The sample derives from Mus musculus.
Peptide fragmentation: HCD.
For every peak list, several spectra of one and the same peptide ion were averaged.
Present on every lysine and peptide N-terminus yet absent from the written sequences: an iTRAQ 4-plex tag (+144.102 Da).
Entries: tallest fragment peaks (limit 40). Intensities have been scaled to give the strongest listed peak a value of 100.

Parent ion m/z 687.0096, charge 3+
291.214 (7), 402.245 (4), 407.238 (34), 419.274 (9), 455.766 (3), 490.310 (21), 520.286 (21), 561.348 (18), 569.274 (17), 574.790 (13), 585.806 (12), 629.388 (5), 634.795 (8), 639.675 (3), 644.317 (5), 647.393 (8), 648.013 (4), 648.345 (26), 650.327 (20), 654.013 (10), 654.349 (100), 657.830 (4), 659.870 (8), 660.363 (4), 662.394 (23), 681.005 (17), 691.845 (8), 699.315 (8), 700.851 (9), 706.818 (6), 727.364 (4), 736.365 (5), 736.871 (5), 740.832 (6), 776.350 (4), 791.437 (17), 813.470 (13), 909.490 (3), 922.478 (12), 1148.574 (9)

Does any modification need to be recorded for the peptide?
Yes, it bears phosphorylation on S5.

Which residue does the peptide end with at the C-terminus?
Lysine, written K.

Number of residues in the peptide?
A total of 14 residues.

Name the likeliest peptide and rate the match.
KETPS[Phospho]PEMETAAQK
Estimated probability: 98%

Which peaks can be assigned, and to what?
291.214,y1
402.245,y2-NH3
407.238,b5-H3PO4 2+
419.274,y2
455.766,b6-H3PO4 2+
490.310,y3
520.286,b7-H3PO4 2+
561.348,y4
569.274,b7 2+
574.790,y9 2+
585.806,b8-H3PO4 2+
629.388,b3-H2O
634.795,b8 2+
647.393,b3
650.327,b9-H3PO4 2+
654.349,p-H3PO4 3+
657.830,y11-H3PO4 2+
662.394,y5
681.005,p-H2O 3+
699.315,b9 2+
700.851,b10-H3PO4 2+
706.818,y11 2+
736.365,b11-H3PO4 2+
736.871,b11-H3PO4 2+ isotope
740.832,b10-H2O 2+
776.350,b11-H2O 2+
791.437,y6
813.470,b5-H3PO4
922.478,y7
1148.574,y9